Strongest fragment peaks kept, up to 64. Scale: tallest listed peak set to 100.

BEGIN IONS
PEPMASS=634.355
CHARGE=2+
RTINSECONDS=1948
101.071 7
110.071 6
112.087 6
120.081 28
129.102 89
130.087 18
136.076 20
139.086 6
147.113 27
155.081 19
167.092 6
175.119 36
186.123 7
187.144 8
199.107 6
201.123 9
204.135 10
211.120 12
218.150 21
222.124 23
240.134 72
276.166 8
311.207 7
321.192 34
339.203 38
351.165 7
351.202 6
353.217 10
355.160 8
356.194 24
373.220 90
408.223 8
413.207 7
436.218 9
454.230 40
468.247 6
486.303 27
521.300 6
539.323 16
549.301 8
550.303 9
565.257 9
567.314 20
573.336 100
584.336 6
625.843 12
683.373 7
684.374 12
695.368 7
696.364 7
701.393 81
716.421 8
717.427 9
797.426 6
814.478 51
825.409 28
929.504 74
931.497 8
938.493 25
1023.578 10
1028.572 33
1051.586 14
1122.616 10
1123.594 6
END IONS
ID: [Gln->pyro-Glu]-QKVDLQSLPTR
Confidence: 99%
Formula: C55H94N16O18; Theoretical neutral mass: 1266.6932 Da; Bond coverage: 9 of 10; Protein match: Protein dpy-30 homolog (DPY30, Q9C005); Position in protein: 44-54; Precursor neutral mass: 1266.695 Da
Identified fragments: immonium Q = 101.071, immonium R-NH3 = 112.087, y1 = 175.119, internal PT = 199.107, internal SL = 201.123, b2-H2O = 222.124, b2 = 240.134, y2 = 276.166, a3 = 311.207, b3-H2O = 321.192, b3 = 339.203, y6++ = 351.202, y3-NH3 = 356.194, y3 = 373.220, b4-H2O = 436.218, b4 = 454.230, y4 = 486.303, b5-H2O = 549.301, b5 = 567.314, y5 = 573.336, parent-NH3++ = 625.843, b6 = 695.368, y6 = 701.393, y7 = 814.478, y8 = 929.504, y9 = 1028.572

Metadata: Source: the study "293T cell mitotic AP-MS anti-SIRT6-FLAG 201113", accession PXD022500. Organism: Homo sapiens. Sample details: strain: HEK293T; material: cells; treatment: paclitaxel (mitotic arrest); time: mitosis; medium: DMEM with 10% fetal bovine serum; extract: anti-FLAG immunoprecipitation, in-gel digest. The proteins were cleaved with trypsin. Instrument: Q Exactive HF, HCD.